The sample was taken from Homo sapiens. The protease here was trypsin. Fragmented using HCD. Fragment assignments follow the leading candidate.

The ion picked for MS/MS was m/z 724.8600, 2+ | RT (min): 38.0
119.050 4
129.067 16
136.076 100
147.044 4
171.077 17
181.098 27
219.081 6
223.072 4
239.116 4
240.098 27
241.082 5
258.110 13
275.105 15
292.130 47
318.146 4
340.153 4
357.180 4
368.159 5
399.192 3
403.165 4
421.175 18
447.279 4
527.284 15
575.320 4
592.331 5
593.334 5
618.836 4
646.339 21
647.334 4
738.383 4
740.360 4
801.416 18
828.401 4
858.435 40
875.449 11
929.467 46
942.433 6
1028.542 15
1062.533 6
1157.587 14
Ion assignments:
y5: 575.320
y7 +PE: 801.416
y8 +G: 858.435
y9 +A: 929.467
y10 +V: 1028.542
y11 +E: 1157.587
b2 +YQ: 292.130
b3 +E: 421.175
b2-NH3: 275.105
b3-H2O: 403.165
int. AG: 129.067
int. QE-H2O: 240.098
int. QE: 258.110
int. QEV: 357.180
Y immonium: 136.076
Matches:
1. YQEVAGPEEALSR (confidence 99%)
Molecular formula: C62H97N17O23 | Calculated mass: 1447.6943 Da | Matched intensity: 68% | Neutral mass: 1447.705 Da